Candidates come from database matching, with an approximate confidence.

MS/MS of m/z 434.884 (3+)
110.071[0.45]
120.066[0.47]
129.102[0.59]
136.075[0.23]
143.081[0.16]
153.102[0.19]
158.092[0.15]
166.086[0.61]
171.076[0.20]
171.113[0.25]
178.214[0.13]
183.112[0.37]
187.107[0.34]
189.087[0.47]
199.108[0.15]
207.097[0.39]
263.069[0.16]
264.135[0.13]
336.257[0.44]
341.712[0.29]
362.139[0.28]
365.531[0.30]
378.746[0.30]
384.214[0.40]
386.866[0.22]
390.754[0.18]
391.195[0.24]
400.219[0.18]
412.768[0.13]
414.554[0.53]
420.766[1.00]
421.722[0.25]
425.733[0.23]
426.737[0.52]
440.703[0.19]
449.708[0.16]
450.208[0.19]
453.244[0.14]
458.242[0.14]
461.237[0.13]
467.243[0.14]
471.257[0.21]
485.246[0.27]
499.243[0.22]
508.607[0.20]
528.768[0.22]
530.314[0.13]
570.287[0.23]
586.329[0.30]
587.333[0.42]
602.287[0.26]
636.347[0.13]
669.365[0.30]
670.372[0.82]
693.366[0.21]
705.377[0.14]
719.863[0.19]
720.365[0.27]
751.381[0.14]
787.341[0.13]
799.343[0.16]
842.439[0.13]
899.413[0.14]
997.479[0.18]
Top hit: VM[+15.9949]DVHDGKVVST (0.99)
Molecular formula: C54H91N15O20S
Matched intensity: 27%
Bond coverage: 9 of 11
Protein match: Keratin, type I cytoskeletal 14 (KRT14, P02533)
Protein's organism: Homo sapiens
Stretches of unproven order: D6-K8
Peaks accounted for: H immonium at 110.071 | y1 at 120.066 | b2-CH4SO at 183.112 | y2-H2O at 189.087 | y2 at 207.097 | b3 at 362.139 | int(DGKV) at 400.219 | y8^2 at 421.722 | b8-H2O^2 at 440.703 | b8^2 at 449.708 | y9^2 at 471.257 | b9^2 at 499.243 | y10^2 at 528.768 | y11-CH4SO^2 at 570.287 | y11^2 at 602.287 | y7 at 705.377 | y8 at 842.439 | b9 at 997.479

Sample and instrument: Biological source: Homo sapiens. Sample conditions: extract: HLA-I bound peptides (immunoprecipitation). Measurement was carried out with no protease digestion. Acquisition details: instrument Orbitrap Fusion Lumos, fragmentation HCD.